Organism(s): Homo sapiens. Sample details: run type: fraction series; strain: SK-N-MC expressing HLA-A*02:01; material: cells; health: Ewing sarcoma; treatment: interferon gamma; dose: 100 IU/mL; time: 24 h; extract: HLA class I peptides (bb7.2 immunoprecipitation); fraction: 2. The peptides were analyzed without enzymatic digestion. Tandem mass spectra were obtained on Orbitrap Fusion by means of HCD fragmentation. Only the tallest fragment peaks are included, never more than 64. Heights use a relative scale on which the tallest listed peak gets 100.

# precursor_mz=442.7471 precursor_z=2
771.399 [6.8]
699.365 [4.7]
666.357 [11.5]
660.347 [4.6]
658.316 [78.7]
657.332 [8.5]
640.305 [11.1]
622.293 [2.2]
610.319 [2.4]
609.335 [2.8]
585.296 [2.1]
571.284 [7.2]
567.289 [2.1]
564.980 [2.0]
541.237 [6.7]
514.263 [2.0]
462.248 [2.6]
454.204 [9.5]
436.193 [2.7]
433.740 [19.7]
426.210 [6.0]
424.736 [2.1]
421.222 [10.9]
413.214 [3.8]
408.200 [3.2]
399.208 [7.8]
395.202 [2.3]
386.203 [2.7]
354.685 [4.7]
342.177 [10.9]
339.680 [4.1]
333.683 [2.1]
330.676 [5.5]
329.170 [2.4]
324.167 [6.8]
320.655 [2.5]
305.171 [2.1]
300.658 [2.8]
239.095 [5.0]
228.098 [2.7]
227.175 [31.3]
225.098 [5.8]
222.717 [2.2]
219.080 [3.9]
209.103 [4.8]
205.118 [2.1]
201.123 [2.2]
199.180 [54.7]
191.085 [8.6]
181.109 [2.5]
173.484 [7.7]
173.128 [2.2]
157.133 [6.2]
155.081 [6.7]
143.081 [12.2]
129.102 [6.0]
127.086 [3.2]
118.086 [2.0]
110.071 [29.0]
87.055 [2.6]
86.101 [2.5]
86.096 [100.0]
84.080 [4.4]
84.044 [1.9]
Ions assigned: 118.09 [y1]; 205.12 [y2]; 342.18 [y3]; 413.21 [y4]; 514.26 [y5]; 571.28 [y6]; 658.32 [y7]; 771.40 [y8]; 386.20 [y8(2+)]; 227.18 [b2]; 324.17 [y3-H2O]; 395.20 [y4-H2O]; 640.31 [y7-H2O]; 320.66 [y7-H2O(2+)]; 199.18 [a2]; 433.74 [parent-H2O(2+)]; 173.13 [int(LS-CO)]; 181.11 [int(AH-CO)]; 201.12 [int(LS)]; 209.10 [int(AH)]; 225.10 [int(HS)]; 86.10 [immonium L/I]; 110.07 [immonium H]
Call: LLSGTAHSV 0.99
Modified residues: none; Formula: C38H65N11O13; Calculated monoisotopic mass: 883.4763 Da; Precursor error: +3.7 ppm; Share of listed intensity explained: 67%; Protein: BTB/POZ domain-containing protein 7 (BTBD7, Q9P203); Protein's organism: Homo sapiens